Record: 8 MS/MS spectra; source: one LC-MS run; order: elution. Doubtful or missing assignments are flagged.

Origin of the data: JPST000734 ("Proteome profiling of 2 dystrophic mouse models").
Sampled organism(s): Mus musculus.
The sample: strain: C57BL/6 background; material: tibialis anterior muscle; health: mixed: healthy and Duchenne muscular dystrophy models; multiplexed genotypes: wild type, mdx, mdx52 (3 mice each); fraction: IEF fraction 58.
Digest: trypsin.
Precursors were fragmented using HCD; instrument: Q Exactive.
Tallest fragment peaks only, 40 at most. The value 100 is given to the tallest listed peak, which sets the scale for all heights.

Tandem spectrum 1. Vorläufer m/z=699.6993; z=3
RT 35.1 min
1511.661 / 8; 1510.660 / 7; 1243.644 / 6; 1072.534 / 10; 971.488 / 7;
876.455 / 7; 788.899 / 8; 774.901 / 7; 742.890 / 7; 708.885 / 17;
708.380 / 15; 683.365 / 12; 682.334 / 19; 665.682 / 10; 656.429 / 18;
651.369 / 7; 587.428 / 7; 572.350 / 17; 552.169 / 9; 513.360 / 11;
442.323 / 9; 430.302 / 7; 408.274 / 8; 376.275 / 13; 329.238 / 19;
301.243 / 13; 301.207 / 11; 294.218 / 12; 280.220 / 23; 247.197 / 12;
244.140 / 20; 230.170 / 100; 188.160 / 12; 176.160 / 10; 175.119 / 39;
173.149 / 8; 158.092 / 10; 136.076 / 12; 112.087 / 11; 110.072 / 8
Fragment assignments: 175.119 [y1]; 682.334 [y5]; 1510.660 [y12]; 587.428 [b1]; 294.218 [b1++]; 708.380 [b8++]; 158.092 [y1-NH3]; 112.087 [imm. R-NH3]; 136.076 [imm. Y]; 230.170 [whole tag]; 708.885 [b8++ M+1]; 1511.661 [y12 M+1]
ID: [+229.1629]-K[+229.1629]PVD[-18.0106]QYEDC[+57.0215]YLAR, 20% / [+229.1629]-K[+229.1629]PVDQYED[-18.0106]C[+57.0215]YLAR, 15% / none of these, 65%
The site of the modification is ambiguous.

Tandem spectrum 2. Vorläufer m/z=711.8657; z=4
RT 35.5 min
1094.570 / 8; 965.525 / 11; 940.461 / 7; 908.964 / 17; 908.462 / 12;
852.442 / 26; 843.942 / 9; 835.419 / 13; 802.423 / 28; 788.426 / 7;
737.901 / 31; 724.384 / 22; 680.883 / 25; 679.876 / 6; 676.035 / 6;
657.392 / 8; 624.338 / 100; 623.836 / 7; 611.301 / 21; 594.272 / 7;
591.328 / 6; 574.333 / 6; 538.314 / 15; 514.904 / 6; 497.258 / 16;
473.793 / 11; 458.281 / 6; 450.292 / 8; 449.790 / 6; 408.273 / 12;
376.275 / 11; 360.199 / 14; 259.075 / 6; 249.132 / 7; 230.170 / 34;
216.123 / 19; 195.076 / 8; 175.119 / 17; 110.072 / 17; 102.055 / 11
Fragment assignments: 175.119 [y1]; 360.199 [y3]; 497.258 [y4]; 249.132 [y4++]; 611.301 [y5]; 724.384 [y6]; 852.442 [y7]; 965.525 [y8]; 1094.570 [y9]; 458.281 [b1]; 408.273 [b2++]; 473.793 [b3++]; 538.314 [b4++]; 624.338 [b6++]; 680.883 [b7++]; 737.901 [b8++]; 802.423 [b9++]; 940.461 [b11++]; 594.272 [y5-NH3]; 835.419 [y7-NH3]; 102.055 [imm. E]; 110.072 [imm. H]; 230.170 [whole tag]
ID: [+229.1629]-K[+100.0160]K[+229.1629]MEGDLNEM[+15.9949]EIQLNHANR, 90%

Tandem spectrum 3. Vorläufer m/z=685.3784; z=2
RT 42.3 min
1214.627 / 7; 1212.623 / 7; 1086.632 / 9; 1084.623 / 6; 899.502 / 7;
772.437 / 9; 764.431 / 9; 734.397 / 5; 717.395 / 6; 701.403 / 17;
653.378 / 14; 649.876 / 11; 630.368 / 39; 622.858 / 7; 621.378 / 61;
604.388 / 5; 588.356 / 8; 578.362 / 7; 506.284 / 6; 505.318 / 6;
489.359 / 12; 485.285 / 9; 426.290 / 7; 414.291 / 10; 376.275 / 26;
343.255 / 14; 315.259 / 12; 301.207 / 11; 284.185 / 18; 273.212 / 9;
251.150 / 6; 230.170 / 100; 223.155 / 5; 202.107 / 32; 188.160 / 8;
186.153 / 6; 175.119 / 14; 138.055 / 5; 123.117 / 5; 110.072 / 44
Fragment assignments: 376.275 [y1]; 505.318 [y2]; 343.255 [b1]; 506.284 [b2]; 734.397 [b4]; 315.259 [a1]; 230.170 [whole tag]
ID: [+229.1629]-LM[+31.9898]VEMEK[+229.1629], 40% / none of these, 60%

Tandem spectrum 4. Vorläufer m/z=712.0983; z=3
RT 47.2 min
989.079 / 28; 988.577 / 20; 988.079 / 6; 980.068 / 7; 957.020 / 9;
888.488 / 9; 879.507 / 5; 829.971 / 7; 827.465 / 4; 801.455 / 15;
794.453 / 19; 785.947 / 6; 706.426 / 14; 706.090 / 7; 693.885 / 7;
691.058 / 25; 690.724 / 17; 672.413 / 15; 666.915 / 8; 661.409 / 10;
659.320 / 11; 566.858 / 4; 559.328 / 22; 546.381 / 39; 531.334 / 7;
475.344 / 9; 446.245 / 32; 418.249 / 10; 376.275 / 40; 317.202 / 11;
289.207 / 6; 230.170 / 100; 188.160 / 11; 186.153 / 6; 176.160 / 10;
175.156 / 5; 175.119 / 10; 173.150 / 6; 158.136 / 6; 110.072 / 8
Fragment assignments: 376.275 [y1]; 475.344 [y2]; 546.381 [y3]; 661.409 [y4]; 566.858 [y6++]; 666.915 [y8++]; 317.202 [b1]; 446.245 [b2]; 559.328 [b3]; 672.413 [b4]; 801.455 [b5]; 888.488 [b6]; 794.453 [b10++]; 829.971 [b11++]; 879.507 [b12++]; 785.947 [b10-NH3++]; 289.207 [a1]; 418.249 [a2]; 531.334 [a3]; 706.090 [precursor-NH3+++]; 230.170 [whole tag]; 706.426 [precursor-NH3+++ M+1]
ID: [+229.1629]-SELLESLNK[+229.1629]DAVK[+229.1629] as its M+1 isotope, 99%

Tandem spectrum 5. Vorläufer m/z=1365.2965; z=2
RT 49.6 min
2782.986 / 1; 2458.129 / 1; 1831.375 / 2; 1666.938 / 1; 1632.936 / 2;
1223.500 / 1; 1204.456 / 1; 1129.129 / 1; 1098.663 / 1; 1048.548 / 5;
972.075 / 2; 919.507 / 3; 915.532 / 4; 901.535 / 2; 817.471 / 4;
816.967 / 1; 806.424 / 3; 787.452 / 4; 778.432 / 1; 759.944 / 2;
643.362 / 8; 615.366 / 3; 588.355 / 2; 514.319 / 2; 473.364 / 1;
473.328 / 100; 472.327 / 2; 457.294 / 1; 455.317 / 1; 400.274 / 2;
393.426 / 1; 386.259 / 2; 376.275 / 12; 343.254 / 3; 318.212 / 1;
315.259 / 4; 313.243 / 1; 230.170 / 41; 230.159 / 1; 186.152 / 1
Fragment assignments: 376.275 [y1]; 473.328 [y2]; 588.355 [y3]; 787.452 [y5]; 343.254 [b1]; 400.274 [b2]; 457.294 [b3]; 514.319 [b4]; 643.362 [b5]; 806.424 [b6]; 919.507 [b7]; 1048.548 [b8]; 759.944 [b10++]; 1632.936 [b11]; 816.967 [b11++]; 455.317 [y2-H2O]; 315.259 [a1]; 615.366 [a5]; 778.432 [a6]; 230.170 [whole tag]; 817.471 [b11++ M+1]
ID: [+229.1629]-IGGGEYIELK[+229.1629]NPVIAQDPK[+229.1629] as its M+1 isotope, 99%

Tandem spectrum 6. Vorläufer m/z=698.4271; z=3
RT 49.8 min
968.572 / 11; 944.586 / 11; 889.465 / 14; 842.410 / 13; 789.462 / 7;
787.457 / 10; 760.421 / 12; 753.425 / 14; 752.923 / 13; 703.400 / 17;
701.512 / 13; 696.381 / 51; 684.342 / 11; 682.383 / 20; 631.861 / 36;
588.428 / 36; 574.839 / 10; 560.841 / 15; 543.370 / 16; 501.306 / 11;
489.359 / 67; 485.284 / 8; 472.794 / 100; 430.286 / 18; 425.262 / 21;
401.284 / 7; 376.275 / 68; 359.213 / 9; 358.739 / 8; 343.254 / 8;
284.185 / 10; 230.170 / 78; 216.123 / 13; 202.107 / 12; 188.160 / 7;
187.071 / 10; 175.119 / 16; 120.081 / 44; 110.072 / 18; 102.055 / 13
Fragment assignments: 376.275 [y1]; 489.359 [y2]; 588.428 [y3]; 701.512 [y4]; 359.213 [b1]; 358.739 [b2++]; 944.586 [b4]; 472.794 [b4++]; 501.306 [b5++]; 574.839 [b6++]; 631.861 [b7++]; 696.381 [b8++]; 752.923 [b9++]; 102.055 [imm. E]; 120.081 [imm. F]; 230.170 [whole tag]; 753.425 [b9++ M+1]
ID: [+229.1629]-EK[+229.1629]LDGFNELVIK[+229.1629] as its M+1 isotope, 99%

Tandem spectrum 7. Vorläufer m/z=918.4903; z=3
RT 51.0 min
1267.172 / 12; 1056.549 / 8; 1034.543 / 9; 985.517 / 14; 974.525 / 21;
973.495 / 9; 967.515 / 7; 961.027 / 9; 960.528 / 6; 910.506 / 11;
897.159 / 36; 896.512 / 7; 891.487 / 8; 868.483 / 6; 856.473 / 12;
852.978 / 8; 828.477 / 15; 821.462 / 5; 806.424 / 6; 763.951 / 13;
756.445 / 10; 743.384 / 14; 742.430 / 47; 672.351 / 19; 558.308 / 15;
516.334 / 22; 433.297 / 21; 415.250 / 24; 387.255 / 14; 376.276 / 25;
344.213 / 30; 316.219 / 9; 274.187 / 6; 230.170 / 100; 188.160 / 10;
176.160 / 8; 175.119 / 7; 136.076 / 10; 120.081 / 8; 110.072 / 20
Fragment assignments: 376.276 [y1]; 433.297 [y2]; 806.424 [y5]; 344.213 [b1]; 415.250 [b2]; 558.308 [b3]; 672.351 [b4]; 743.384 [b5]; 856.473 [b6]; 985.517 [b7]; 1056.549 [b8]; 763.951 [b10++]; 828.477 [b11++]; 974.525 [b13++]; 516.334 [y3-CH4SO]; 742.430 [y5-CH4SO]; 316.219 [a1]; 387.255 [a2]; 897.159 [precursor-CH4SO+++]; 136.076 [imm. Y]; 230.170 [whole tag]
ID: [+229.1629]-NAE[+14.0157]NAIEALK[+229.1629]EYEPEM[+15.9949]GK[+229.1629], 85% / [+229.1629]-NAE[+14.0157]NAIEALK[+229.1629]EYEP[+15.9949]EMGK[+229.1629], 5%
The site of the modification is ambiguous.

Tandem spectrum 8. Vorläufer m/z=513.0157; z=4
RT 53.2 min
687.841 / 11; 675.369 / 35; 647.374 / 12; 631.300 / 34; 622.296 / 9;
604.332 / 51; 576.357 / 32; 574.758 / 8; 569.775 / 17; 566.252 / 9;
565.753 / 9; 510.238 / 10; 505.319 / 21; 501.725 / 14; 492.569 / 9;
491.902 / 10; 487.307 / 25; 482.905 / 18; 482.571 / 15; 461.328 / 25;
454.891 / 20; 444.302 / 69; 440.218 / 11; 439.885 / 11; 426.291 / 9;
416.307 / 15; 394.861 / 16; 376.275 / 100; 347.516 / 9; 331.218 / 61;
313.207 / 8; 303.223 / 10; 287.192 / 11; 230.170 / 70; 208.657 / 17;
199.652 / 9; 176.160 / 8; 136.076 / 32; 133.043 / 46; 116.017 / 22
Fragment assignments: 376.275 [y1]; 505.319 [y2]; 576.357 [y3]; 574.758 [y7++]; 631.300 [y8++]; 687.841 [y9++]; 331.218 [b1]; 444.302 [b2]; 604.332 [b3]; 675.369 [b4]; 487.307 [y2-H2O]; 565.753 [y7-H2O++]; 622.296 [y8-H2O++]; 426.291 [b2-H2O]; 303.223 [a1]; 416.307 [a2]; 647.374 [a4]; 133.043 [imm. C(cam)]; 136.076 [imm. Y]; 230.170 [whole tag]; 566.252 [y7-H2O++ M+1]
ID: [+229.1629]-TIC[+57.0215]AILENYQAEK[+229.1629] and a calcium ion in place of two protons (+37.947 Da), position not fixed by the fragments, 90%